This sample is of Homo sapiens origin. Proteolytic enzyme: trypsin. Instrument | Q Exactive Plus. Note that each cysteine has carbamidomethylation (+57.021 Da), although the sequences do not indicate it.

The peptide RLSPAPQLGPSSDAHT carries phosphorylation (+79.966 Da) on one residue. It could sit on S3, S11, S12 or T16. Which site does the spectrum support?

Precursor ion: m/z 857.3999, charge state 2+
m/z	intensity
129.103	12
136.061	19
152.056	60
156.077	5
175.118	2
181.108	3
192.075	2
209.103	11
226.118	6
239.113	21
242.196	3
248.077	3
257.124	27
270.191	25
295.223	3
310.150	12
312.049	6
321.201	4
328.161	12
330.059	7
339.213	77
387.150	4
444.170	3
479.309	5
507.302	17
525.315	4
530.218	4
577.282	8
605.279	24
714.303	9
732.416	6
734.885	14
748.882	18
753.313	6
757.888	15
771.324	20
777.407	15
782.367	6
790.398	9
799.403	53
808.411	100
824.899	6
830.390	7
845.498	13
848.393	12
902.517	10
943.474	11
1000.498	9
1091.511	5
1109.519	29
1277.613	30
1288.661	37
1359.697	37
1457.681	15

On the basis of b5 at 605.279, y11 at 1109.519 and y13 at 1277.613, the site that fits is S3, not S11. For b5 at 605.279, y11 at 1109.519 and y13 at 1277.613, S3 gives a match and placement on S12 gives none. With the modification on S3 there is a fit to y2 at 257.124, y11 at 1109.519 and y13 at 1277.613; with it on T16 there is not. S3 is the modified position, so the peptide reads RLS[Phospho]PAPQLGPSSDAHT.

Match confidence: 99%
Marked peaks:
ion	m/z
y2	257.124
y3	328.161
y5	530.218
y7	714.303
y8	771.324
y11	1109.519
y13	1277.613
b2	270.191
b5	605.279
b7	830.390
b8	943.474
b9	1000.498
b14	1457.681
y2-H2O	239.113
y3-H2O	310.150
y8-H2O	753.313
y11-H2O	1091.511
b3-H3PO4	339.213
b5-H3PO4	507.302
b7-H3PO4	732.416
b8-H3PO4	845.498
b9-H3PO4	902.517
b13-H3PO4	1288.661
b14-H3PO4	1359.697
b15-H3PO4(2+)	748.882
a2	242.196
a5	577.282
precursor-H3PO4(2+)	808.411
precursor-H2O(2+)	848.393
internal-AH-CO	181.108
internal-AH	209.103
internal-PQ	226.118
internal-PSSD	387.150